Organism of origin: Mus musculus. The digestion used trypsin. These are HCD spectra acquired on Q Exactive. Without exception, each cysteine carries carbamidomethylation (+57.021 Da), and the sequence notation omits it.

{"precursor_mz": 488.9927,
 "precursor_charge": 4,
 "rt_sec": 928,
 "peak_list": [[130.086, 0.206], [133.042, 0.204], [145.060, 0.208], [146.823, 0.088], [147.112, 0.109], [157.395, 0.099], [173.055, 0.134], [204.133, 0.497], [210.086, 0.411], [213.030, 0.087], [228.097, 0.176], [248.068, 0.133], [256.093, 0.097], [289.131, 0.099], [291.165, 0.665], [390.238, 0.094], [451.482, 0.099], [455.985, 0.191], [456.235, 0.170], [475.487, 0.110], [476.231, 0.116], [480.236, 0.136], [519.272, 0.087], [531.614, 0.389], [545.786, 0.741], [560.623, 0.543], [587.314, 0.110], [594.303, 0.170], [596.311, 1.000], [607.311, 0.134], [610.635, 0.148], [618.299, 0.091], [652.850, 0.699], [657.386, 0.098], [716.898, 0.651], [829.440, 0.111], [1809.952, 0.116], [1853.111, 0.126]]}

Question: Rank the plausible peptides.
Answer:
* DGTSCKLTDLRGVCVSGK	0.99

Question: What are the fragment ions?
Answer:
596.311 y11^2
545.786 y10^2
652.850 y12^2
291.165 y3
716.898 y13^2
560.623 y15^3
204.133 y2
531.614 y14^3
145.060 a2
130.086 y1-NH3
133.042 immonium C(cam)
594.303 y16^3
173.055 b2
248.068 int. SC
147.112 y1
289.131 int. CK
256.093 b3-H2O
390.238 y4

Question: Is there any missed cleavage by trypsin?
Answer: The enzyme failed to cut after K6 and R11, giving a count of 2.